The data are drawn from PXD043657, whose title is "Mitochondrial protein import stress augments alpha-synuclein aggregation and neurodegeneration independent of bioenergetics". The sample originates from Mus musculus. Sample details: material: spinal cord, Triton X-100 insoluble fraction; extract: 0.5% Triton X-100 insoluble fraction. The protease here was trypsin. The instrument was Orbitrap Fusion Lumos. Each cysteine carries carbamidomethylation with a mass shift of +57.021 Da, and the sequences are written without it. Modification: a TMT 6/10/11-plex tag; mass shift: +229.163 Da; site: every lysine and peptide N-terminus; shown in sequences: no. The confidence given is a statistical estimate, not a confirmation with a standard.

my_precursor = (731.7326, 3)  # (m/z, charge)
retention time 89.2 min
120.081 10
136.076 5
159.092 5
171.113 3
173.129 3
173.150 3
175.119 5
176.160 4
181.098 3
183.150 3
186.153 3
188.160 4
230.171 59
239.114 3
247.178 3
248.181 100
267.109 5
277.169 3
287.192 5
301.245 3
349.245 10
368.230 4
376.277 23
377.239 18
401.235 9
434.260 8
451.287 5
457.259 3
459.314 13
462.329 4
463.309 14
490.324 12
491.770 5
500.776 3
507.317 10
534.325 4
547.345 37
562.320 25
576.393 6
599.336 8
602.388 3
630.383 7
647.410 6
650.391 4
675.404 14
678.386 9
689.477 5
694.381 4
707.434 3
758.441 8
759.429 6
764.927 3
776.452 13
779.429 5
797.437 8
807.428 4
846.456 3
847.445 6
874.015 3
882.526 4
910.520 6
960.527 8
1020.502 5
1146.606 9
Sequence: GNPTPTLHWLYNGQPLR 0.99
Modifications: only the fixed ones
Calculated mass: 2192.1694 Da
Error: +3.0 ppm
Share of listed intensity explained: 24%
Backbone bonds with an ion: 9 of 16
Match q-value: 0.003
Source protein: NT-3 growth factor receptor (Ntrk3, Q6VNS1)
Organism: Mus musculus
Neutral mass: 2192.176 Da
Order not fixed by the main ion series: P3-T4, P5-T6, Y11-L16
Assigned peaks:
230.171 → cleaved tag
401.235 → b2
1146.606 → y9
599.336 → b4
960.527 → y8
797.437 → b6
847.445 → y7
910.520 → b7
779.429 → b6-H2O
159.092 → immonium W
287.192 → b1
136.076 → immonium Y
175.119 → y1
368.230 → y3-NH3
882.526 → a7